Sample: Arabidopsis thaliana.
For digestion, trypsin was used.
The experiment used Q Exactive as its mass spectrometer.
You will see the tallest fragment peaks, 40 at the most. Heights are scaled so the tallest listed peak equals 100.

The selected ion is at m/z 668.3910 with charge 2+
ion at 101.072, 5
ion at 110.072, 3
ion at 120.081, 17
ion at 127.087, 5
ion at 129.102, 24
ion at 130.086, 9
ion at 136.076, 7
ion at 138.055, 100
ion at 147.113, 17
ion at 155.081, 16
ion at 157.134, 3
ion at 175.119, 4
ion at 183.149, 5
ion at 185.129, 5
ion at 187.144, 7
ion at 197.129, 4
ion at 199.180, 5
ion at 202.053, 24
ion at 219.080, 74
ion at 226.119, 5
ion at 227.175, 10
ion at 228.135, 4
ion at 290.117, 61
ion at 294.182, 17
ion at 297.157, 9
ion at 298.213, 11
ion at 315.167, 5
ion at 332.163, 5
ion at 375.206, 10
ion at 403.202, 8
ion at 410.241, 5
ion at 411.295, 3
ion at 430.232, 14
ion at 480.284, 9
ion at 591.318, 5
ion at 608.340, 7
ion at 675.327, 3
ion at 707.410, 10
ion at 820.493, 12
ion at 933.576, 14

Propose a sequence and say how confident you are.
- AM(ox)AIILVQSVFK: 99%

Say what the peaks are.
y1 at 147.113, y2 at 294.182, y4 at 480.284, y5 at 608.340, y6 at 707.410, y7 at 820.493, y8 at 933.576, b2 at 219.080, b3 at 290.117, b4 at 403.202, y1-18 at 129.102, y1-17 at 130.086, y5-17 at 591.318, b2-64 at 155.081, b3-64 at 226.119, a4 at 375.206, int AI-28 at 157.134, int AI at 185.129, int II-28 at 199.180, int II at 227.175, int VQ at 228.135, int VQS-18 at 297.157, int AII at 298.213, int VQS at 315.167, int M(ox)AI at 332.163, int AIIL at 411.295, imm Q at 101.072, imm F at 120.081

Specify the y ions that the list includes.
y1, y2, y4, y5, y6, y7 and y8.